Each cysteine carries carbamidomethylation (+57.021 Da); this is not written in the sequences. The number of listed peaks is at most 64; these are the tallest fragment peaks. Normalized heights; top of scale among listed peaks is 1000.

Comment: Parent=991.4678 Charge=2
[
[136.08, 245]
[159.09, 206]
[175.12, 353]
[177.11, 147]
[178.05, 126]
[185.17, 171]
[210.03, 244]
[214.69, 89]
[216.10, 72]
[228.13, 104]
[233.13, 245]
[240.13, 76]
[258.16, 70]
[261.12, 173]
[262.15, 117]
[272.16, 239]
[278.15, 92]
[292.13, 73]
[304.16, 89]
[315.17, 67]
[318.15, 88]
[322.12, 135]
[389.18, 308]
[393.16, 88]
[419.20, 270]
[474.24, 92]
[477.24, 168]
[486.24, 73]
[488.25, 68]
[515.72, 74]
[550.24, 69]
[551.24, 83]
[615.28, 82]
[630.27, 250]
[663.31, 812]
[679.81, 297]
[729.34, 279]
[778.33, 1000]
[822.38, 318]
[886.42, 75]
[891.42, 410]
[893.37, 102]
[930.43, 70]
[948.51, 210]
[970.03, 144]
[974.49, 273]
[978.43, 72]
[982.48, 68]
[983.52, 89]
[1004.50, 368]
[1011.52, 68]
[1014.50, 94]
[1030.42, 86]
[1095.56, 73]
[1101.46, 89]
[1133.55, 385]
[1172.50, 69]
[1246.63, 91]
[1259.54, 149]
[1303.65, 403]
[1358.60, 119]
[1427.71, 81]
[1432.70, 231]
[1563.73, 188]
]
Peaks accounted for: [(175.12, "y1 +R"), (262.15, "y2 +S"), (477.24, "y4 +SQ"), (663.31, "y6 +GE"), (778.33, "y7 +N(deam)"), (891.42, "y8 +I"), (1004.50, "y9 +L"), (1133.55, "y10 +E"), (1246.63, "y11 +L"), (1303.65, "y12 +G"), (1432.70, "y13 +E"), (1563.73, "y14 +M"), (272.16, "b3 +TGL"), (419.20, "b4 +M(ox)"), (550.24, "b5 +M"), (978.43, "b9"), (486.24, "b5-CH4SO"), (615.28, "b6-CH4SO"), (216.10, "SQ internal"), (318.15, "GLM(ox) internal")]
Candidate peptides:
1. TGLM(ox)MEGLELIN(deam)GESQSR	almost certain, 99%
Modifications: oxidation on M4 and deamidation on N12 | Formula: C80H136N22O32S2 | Monoisotopic mass: 1980.9132 Da | Precursor mass error: +3.9 ppm | Matched intensity: 48% | Bonds covered: 13 of 17 | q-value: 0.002 | Source protein: Uncharacterized protein (NITINOP_0677, A0A0S4KTF0) | Location: 197-214 | Organism: Candidatus Nitrospira | Neutral mass: 1980.921 Da | Order taken from the database: T1-L3, G13-E14, S15-Q16

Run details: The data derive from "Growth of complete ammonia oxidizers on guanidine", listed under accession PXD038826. Biological source: Candidatus Nitrospira inopinata. Proteins were cut into peptides with trypsin. MS/MS on Q Exactive HF, fragmentation by HCD.